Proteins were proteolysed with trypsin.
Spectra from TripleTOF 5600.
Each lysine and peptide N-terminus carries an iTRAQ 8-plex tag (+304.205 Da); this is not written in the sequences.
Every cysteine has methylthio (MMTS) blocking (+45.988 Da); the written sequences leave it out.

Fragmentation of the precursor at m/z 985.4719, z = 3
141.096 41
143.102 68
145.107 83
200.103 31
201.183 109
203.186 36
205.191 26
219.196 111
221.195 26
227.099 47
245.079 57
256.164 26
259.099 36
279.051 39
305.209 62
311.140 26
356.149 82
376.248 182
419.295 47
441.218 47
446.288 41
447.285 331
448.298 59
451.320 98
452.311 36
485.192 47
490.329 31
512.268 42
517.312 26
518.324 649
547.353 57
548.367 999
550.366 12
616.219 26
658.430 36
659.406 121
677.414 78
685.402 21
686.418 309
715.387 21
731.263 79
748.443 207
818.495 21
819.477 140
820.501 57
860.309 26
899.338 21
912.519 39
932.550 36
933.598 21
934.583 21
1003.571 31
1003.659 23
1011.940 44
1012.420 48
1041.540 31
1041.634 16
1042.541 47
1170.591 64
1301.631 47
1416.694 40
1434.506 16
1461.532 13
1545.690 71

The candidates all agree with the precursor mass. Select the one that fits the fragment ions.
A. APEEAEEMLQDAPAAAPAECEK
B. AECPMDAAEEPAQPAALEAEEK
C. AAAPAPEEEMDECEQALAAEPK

Candidate C: AAAPAPEEEMDECEQALAAEPK.

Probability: 99%
Peaks accounted for:
m/z 548.367: y2
m/z 518.324: b3
m/z 447.285: b2
m/z 686.418: b5
m/z 748.443: y4
m/z 376.248: b1
m/z 819.477: y5
m/z 659.406: y3-H2O
m/z 451.320: y1
m/z 677.414: y3
m/z 1545.690: b12
m/z 1170.591: b9
m/z 419.295: a2
m/z 1301.631: b10
m/z 912.519: b7
m/z 1041.540: b8
m/z 490.329: a3
m/z 200.103: internal QA
m/z 256.164: internal ALA